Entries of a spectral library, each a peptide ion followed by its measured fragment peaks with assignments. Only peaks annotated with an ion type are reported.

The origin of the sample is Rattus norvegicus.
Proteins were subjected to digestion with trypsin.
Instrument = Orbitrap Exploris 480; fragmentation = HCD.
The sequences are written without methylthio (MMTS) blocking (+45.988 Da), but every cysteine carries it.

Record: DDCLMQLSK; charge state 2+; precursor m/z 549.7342
129.102	21	y1-H2O+
130.086	11	y1-NH3+
147.113	24	y1+
203.066	53	a2+
216.135	6	y2-H2O+
231.061	98	b2+
234.145	39	y2+
260.106	22	int. MQ
263.090	7	int. CL
347.228	30	y3+
352.065	6	a3+
373.192	16	int. LMQ
380.058	37	b3+
457.281	8	y4-H2O+
458.262	18	y4-NH3+
475.288	22	y4+
493.142	6	b4+
522.189	7	int. CLMQ
606.328	100	y5+
701.401	8	y6-H2O+
719.410	50	y6+
868.408	56	y7+
Chance of being right: 0.99

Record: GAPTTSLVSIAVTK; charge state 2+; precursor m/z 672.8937
129.066	12	b2+
129.102	14	y1-H2O+
147.113	23	y1+
248.161	16	y2+
272.161	22	int. SIA
371.229	12	int. VSIA
387.187	11	int. PTTS
418.266	11	y4+
599.856	14	y12-H2O++
608.861	100	y12++
618.381	25	y6+
717.450	36	y7+
830.535	31	y8+
917.566	38	y9+
1018.618	41	y10+
1119.658	28	y11+
Chance of being right: 0.99